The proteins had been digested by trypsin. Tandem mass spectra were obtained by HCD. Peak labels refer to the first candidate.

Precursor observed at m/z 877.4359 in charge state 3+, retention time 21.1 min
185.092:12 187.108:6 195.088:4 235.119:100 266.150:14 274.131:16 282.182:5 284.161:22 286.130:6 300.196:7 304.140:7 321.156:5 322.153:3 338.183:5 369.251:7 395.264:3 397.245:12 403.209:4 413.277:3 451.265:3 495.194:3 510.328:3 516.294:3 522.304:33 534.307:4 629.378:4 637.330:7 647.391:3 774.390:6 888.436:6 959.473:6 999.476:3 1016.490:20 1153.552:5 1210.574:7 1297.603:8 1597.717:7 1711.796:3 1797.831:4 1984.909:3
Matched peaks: 338.183 y(2) +YR, 451.265 y(3) +L, 522.304 y(4) +A, 637.330 y(5) +D, 774.390 y(6) +H, 888.436 y(7) +N, 959.473 y(8) +A, 1016.490 y(9) +G, 1153.552 y(10) +H, 1210.574 y(11) +G, 1297.603 y(12) +S, 1597.717 y(15) +GNE, 1797.831 y(17) +SL, 235.119 b(2) +HP, 322.153 b(3) +S, 534.307 b(5) +VI, 647.391 b(6) +I, 321.156 y(2)-17, 999.476 y(9)-17, 304.140 b(3)-18, 403.209 b(4)-18, 516.294 b(5)-18, 629.378 b(6)-18, 185.092 internal-PS, 187.108 internal-SV, 195.088 internal-GH, 266.150 internal-PSV-18, 284.161 internal-PSV, 397.245 internal-PSVI, 413.277 internal-SVII, 510.328 internal-PSVII
Peptide: HPSVIIWSLGNESGHGANHDALYR (confidence 99%)
Calculated monoisotopic mass: 2629.2786 Da
Error: +2.8 ppm
Explained intensity: 86%
Bonds covered: 17 of 23
Measured neutral mass: 2629.286 Da
Specificity: one end was not made by the enzyme